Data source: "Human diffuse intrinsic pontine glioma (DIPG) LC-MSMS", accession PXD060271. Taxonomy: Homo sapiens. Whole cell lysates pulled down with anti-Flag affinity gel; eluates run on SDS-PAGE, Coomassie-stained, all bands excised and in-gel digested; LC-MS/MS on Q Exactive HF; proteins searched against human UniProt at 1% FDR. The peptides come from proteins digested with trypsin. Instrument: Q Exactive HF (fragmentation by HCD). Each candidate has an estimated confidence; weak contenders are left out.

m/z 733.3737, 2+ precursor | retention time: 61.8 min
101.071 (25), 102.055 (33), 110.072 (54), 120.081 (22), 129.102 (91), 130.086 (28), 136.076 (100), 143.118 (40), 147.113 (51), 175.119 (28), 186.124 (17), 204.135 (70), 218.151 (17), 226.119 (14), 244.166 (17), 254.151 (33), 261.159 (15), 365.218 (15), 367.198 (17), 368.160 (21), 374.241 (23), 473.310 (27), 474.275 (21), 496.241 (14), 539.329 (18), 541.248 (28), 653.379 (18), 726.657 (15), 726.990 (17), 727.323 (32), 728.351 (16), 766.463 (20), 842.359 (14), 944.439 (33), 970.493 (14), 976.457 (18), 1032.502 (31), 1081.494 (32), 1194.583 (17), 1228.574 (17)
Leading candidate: [Carbamidomethyl]-LTIHGDLYYEGK
How sure: likely, 70%
Runners-up: -
Assigned peaks:
101.071 25 ?
102.055 33 imm(E)
110.072 54 imm(H)
120.081 22 ?
129.102 91 y1-H2O
130.086 28 y1-NH3
136.076 100 imm(Y)
143.118 40 a1
147.113 51 y1
175.119 28 ?
186.124 17 y2-H2O
204.135 70 y2
218.151 17 ?
226.119 14 ?
244.166 17 a2
254.151 33 b2-H2O
261.159 15 ?
365.218 15 ?
367.198 17 ?
368.160 21 ?
374.241 23 ?
473.310 27 ?
474.275 21 ?
496.241 14 y4
539.329 18 ?
541.248 28 y9 2+
653.379 18 ?
726.657 15 ?
726.990 17 ?
727.323 32 ?
728.351 16 ?
766.463 20 ?
842.359 14 ?
944.439 33 y8
970.493 14 b8
976.457 18 ?
1032.502 31 ?
1081.494 32 y9
1194.583 17 y10
1228.574 17 ?